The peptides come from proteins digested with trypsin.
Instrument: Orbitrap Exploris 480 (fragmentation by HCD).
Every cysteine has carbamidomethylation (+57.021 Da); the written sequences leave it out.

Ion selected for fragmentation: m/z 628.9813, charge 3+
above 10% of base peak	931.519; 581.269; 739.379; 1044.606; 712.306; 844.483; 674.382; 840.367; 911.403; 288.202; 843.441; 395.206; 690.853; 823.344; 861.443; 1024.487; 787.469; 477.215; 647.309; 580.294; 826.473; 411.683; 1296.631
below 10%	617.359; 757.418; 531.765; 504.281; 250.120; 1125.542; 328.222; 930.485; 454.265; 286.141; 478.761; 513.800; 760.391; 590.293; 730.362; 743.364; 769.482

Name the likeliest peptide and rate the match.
{"AQNYLGLTLAQMGEYGR": 0.99}

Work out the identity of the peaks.
y(5) (581.269), y(6) (712.306), y(7) (840.367), y(8) (911.403), b(8)-H2O (843.441), y(3) (395.206), y(7)-NH3 (823.344), b(8) (861.443), y(9) (1024.487), b(4) (477.215), b(6) (647.309), y(7)-H2O²⁺ (411.683), y(10) (1125.542), internal LTL (328.222), b(7) (760.391), b(5) (590.293), b(7)-NH3 (743.364)

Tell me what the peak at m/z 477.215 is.
At m/z 477.215: b(4), corresponding to the first 4 residues (AQNY), charge 1+.